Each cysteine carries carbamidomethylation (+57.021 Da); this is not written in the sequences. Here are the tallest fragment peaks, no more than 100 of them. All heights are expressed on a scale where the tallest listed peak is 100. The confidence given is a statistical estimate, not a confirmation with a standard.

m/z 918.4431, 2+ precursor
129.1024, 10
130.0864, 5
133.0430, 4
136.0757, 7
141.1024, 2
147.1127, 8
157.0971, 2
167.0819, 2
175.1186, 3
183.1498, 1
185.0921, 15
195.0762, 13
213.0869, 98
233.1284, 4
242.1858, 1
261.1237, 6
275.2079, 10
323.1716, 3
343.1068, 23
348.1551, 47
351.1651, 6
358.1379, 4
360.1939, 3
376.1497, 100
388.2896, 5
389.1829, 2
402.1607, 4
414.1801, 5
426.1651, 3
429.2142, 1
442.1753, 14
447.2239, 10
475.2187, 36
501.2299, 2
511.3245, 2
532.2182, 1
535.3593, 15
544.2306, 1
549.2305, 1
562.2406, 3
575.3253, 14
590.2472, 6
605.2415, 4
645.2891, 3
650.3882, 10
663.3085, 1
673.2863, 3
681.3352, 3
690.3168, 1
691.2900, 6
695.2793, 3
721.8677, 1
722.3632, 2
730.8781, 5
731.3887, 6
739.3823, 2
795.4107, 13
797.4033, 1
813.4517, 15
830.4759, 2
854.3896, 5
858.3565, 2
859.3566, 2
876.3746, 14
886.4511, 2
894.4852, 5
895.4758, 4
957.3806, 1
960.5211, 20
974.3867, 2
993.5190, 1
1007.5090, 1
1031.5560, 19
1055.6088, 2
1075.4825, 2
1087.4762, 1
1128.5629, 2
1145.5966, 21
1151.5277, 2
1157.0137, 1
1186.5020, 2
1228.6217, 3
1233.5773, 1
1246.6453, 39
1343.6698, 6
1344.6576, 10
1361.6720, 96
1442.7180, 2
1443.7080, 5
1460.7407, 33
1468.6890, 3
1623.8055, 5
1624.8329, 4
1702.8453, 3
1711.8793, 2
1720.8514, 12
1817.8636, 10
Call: (fo)-SPYVDTNAFYDFLKK
ID confidence: highly likely
Mods: formylation on the N-terminus
Elemental formula: C87H122N18O26
Precursor mass error: -3.3 ppm
Matched intensity: 81%
Bonds covered: 14 of 14
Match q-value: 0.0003
Identified fragments: y1-H2O (129.1024), y1-NH3 (130.0864), imm Y (136.0757), y1 (147.1127), a2 (185.0921), b2-H2O (195.0762), b2 (213.0869), int PY-CO (233.1284), int LK (242.1858), int PY (261.1237), y2 (275.2079), a3 (348.1551), b3-H2O (358.1379), int PYV (360.1939), b3 (376.1497), y3 (388.2896), int DTNA (402.1607), int FYD (426.1651), a4 (447.2239), b4 (475.2187), y4 (535.3593), b5 (590.2472), y5 (650.3882), b6-H2O (673.2863), y11(2+) (681.3352), b6 (691.2900), y12-H2O(2+) (721.8677), y12-NH3(2+) (722.3632), y12(2+) (730.8781), y6 (813.4517), b8-H2O (858.3565), b8-NH3 (859.3566), b8 (876.3746), y7 (960.5211), y8 (1031.5560), y9-NH3 (1128.5629), y9 (1145.5966), b10 (1186.5020), y10-H2O (1228.6217), y10 (1246.6453), y11-H2O (1343.6698), y11-NH3 (1344.6576), y11 (1361.6720), y12-H2O (1442.7180), y12-NH3 (1443.7080), y12 (1460.7407), y13 (1623.8055), y14-H2O (1702.8453), y14 (1720.8514)

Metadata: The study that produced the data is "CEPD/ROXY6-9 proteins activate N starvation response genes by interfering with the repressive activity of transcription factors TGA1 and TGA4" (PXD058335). Sample source (organism): Arabidopsis thaliana. Sample details: strain: Col-0; material: root; treatment: biotin 150 µM, 1 h; extract: streptavidin pull-down of biotinylated proteins. Proteins were proteolysed with trypsin. MS used: Q Exactive HF. Fragment m/z values are singly charged equivalents where a charge could be assigned, and as recorded otherwise.